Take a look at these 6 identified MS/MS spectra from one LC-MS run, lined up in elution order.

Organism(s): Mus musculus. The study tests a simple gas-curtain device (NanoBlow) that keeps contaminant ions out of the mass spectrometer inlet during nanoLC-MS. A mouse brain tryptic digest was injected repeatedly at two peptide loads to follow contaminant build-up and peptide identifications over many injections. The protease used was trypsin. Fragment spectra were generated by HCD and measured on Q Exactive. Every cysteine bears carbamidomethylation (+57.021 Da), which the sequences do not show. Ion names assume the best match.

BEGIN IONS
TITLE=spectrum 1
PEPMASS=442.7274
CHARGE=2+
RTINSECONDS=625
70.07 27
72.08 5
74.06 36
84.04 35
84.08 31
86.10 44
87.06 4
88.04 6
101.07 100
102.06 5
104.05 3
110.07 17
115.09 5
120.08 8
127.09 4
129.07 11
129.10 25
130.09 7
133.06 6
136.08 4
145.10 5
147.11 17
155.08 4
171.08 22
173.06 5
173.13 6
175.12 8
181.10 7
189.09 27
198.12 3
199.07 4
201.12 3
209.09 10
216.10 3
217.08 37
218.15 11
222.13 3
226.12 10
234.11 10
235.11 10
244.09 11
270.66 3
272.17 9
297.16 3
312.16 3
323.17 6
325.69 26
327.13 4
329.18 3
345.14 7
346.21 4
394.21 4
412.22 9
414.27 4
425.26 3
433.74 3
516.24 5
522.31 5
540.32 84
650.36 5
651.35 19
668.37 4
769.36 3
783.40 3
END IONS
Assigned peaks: 101.07 = immonium Q, 540.32 = y5, 217.08 = b2, 74.06 = a1, 84.04 = immonium Q-NH3, 84.08 = immonium K-NH3, 70.07 = immonium P, 189.09 = a2, 129.10 = y1-H2O, 651.35 = y6-NH3, 147.11 = y1, 218.15 = y2, 130.09 = y1-NH3, 345.14 = b3, 88.04 = immonium D, 323.17 = internal QPP, 199.07 = b2-H2O, 327.13 = b3-H2O, 394.21 = internal PPQA, 346.21 = y3, 668.37 = y6, 201.12 = y2-NH3, 783.40 = y7, 329.18 = y3-NH3, 297.16 = internal PQA, 270.66 = y5^2, 222.13 = y4^2
Candidate: TDQPPQAK - very high, 99%
Calculated monoisotopic mass: 883.4399 Da
Error: +0.3 ppm
Intensity explained: 63%
Bonds covered: 7 of 7
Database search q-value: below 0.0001

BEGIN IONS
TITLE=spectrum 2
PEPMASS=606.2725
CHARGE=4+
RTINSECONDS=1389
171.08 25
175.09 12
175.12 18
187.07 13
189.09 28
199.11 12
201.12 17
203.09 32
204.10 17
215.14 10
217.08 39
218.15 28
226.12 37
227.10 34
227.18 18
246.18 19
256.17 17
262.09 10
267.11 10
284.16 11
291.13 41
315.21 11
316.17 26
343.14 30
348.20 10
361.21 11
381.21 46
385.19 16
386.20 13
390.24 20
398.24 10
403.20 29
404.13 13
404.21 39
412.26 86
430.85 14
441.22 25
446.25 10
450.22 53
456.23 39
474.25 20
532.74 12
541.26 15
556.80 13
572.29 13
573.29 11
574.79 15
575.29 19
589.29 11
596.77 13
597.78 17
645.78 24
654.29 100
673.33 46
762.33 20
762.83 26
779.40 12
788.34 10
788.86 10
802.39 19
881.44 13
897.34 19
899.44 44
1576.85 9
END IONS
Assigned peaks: 412.26 = y4, 450.22 = y8^2, 673.33 = y6, 899.44 = y8, 217.08 = b2, 189.09 = a2, 218.15 = y2, 441.22 = y8-H2O^2, 762.33 = b13^2, 802.39 = y7, 201.12 = y2-NH3, 404.13 = internal CQD, 572.29 = y5, 881.44 = y8-H2O, 315.21 = y3
Candidate: TDPQGKPHCVCQDPETCPPAK - high, 90%
Calculated monoisotopic mass: 2421.0512 Da
Error: +4.0 ppm
Intensity explained: 31%
Bonds covered: 8 of 20
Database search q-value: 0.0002

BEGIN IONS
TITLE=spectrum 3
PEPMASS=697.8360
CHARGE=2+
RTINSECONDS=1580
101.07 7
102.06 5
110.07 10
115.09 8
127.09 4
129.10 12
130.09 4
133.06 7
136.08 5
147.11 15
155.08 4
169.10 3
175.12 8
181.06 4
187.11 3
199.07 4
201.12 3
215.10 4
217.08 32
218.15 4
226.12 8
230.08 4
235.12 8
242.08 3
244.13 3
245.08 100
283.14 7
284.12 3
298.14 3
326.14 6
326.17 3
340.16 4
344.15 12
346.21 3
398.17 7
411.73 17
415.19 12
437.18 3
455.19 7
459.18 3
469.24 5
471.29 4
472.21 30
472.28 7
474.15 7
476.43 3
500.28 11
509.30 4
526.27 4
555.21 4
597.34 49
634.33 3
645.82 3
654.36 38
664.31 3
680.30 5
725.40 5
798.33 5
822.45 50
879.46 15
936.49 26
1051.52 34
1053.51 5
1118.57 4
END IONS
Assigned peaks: 245.08 = b2, 822.45 = y10, 597.34 = y7, 654.36 = y8, 1051.52 = y13, 217.08 = a2, 936.49 = y12, 411.73 = y10^2, 879.46 = y11, 147.11 = y1, 129.10 = y1-H2O, 344.15 = b3, 500.28 = y6, 226.12 = internal GPA, 283.14 = internal GGPA, 326.14 = b3-H2O, 725.40 = y9, 102.06 = immonium E, 798.33 = b9, 230.08 = internal DGG, 155.08 = internal GP, 130.09 = y1-NH3, 215.10 = internal VD, 526.27 = y13^2, 218.15 = y2, 127.09 = internal GP-CO, 555.21 = b6-H2O, 169.10 = internal PA, 459.18 = b4, 346.21 = y4, 201.12 = y2-NH3, 187.11 = internal VD-CO
Candidate: DEVDGGPAGPPGGAAK - very high, 99%
Calculated monoisotopic mass: 1393.6474 Da
Error: +7.2 ppm
Intensity explained: 72%
Bonds covered: 12 of 15
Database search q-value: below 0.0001

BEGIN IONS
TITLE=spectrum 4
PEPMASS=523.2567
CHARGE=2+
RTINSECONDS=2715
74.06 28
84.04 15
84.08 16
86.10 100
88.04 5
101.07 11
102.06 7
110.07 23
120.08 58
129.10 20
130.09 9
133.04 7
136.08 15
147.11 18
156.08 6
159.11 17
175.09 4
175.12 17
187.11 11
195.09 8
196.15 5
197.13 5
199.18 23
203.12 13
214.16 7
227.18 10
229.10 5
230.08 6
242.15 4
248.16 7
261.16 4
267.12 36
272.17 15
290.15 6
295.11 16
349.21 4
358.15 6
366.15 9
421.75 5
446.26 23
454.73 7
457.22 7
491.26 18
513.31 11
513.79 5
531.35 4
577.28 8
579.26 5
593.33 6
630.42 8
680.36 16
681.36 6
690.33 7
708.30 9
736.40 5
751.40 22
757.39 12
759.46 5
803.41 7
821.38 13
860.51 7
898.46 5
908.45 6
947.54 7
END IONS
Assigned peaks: 120.08 = immonium F, 267.12 = a2, 74.06 = immonium T, 446.26 = y4, 751.40 = y7, 129.10 = y1-H2O, 147.11 = y1, 491.26 = parent-CH4SO^2, 84.08 = immonium K-NH3, 295.11 = b2, 680.36 = y6, 366.15 = b3, 130.09 = y1-NH3, 248.16 = y2, 593.33 = y5, 349.21 = y3
Candidate: M[Oxidation]FASFPTTK - very high, 99%
Calculated monoisotopic mass: 1044.4950 Da
Error: +3.7 ppm
Intensity explained: 37%
Bonds covered: 7 of 8
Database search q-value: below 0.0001

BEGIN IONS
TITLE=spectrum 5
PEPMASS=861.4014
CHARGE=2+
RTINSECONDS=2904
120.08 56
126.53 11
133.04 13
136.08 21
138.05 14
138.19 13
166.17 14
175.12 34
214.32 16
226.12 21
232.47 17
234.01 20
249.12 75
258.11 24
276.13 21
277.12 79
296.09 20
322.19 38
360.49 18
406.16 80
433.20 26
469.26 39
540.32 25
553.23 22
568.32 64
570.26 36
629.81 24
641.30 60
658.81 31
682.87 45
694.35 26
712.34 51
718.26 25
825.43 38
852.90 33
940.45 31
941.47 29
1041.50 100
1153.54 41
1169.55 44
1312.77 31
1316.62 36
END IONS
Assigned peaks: 1041.50 = y9, 406.16 = b3, 277.12 = b2, 249.12 = a2, 641.30 = y5, 120.08 = immonium F, 712.34 = y6, 1169.55 = y10, 825.43 = y7, 1316.62 = y11, 570.26 = y4, 175.12 = y1, 658.81 = y11^2, 940.45 = y8, 433.20 = y3, 553.23 = b4, 276.13 = internal FQ
Candidate: FEEFQTDLAAHEER - very high, 99%
Calculated monoisotopic mass: 1720.7693 Da
Error: +11.0 ppm
Intensity explained: 56%
Bonds covered: 11 of 13
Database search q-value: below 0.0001

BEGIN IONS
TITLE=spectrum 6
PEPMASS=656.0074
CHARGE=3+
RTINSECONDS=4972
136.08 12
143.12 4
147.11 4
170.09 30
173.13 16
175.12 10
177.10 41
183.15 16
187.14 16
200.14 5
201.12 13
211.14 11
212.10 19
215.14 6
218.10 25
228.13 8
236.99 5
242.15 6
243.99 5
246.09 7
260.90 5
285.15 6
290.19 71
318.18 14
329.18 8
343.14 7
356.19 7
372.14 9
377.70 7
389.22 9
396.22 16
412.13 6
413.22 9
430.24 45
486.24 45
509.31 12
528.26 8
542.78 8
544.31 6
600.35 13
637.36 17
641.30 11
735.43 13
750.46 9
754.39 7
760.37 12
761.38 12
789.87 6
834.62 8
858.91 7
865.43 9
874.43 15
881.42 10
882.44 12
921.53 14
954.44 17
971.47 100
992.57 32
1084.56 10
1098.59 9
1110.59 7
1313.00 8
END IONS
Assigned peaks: 971.47 = y9, 430.24 = y4, 486.24 = y9^2, 218.10 = a2, 954.44 = y9-NH3, 396.22 = internal PLAN, 874.43 = y8, 600.35 = y6, 509.31 = internal PLANL, 760.37 = y7, 641.30 = b6, 175.12 = y1, 1084.56 = y10, 372.14 = internal PNC, 865.43 = b8-NH3, 413.22 = y4-NH3, 542.78 = y10^2, 356.19 = internal NLQ, 754.39 = b7, 343.14 = b3, 246.09 = b2
Candidate: NMPLANLQIPNCGLPSAR - very high, 99%
Calculated monoisotopic mass: 1964.9924 Da
Error: +4.0 ppm
Intensity explained: 43%
Bonds covered: 11 of 17
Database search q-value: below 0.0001